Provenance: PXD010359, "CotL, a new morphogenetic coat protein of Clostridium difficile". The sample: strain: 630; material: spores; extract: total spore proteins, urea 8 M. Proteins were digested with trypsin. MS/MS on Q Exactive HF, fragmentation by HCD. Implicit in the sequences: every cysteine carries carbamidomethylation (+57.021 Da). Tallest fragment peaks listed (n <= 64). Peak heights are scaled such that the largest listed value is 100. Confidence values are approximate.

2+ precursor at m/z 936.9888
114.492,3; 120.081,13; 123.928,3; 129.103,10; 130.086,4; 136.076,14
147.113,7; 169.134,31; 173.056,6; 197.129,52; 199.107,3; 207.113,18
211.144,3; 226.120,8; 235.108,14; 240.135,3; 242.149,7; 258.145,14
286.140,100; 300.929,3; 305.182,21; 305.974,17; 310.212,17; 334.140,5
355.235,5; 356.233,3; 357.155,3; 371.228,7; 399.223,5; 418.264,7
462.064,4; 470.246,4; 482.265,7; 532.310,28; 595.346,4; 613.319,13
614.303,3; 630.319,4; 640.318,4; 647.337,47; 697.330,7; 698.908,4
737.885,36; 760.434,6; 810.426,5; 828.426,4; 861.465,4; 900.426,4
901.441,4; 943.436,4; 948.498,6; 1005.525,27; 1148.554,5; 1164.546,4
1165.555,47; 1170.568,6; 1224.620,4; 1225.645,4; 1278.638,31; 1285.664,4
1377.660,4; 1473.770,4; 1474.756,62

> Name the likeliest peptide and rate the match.
GDIIPVICGSTIN[+0.9840]NIGTK
Estimated probability: 0.95

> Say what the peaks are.
y1-H2O+ 129.103
y1-NH3+ 130.086
y1+ 147.113
internal-PV-CO 169.134
b2+ 173.056
internal-PV 197.129
internal-IP 211.144
a3+ 258.145
b3+ 286.140
y3+ 305.182
internal-IPV 310.212
a4+ 371.228
b4+ 399.223
y4+ 418.264
internal-PVIC 470.246
y5+ 532.310
b6+ 595.346
y6+ 647.337
y14++ 737.885
y8+ 861.465
y9+ 948.498
y10+ 1005.525
y11+ 1165.555
y12+ 1278.638
y14+ 1474.756

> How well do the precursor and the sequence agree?
Compared with the calculated m/z (936.9904), the error amounts to -1.7 ppm.

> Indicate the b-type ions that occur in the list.
b2, b3, b4 and b6.

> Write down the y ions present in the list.
y1, y3, y4, y5, y6, y8, y9, y10, y11, y12 and y14.

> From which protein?
Elongation factor G (EF-G) (fusA1, Q18CA6), residues 221 to 238.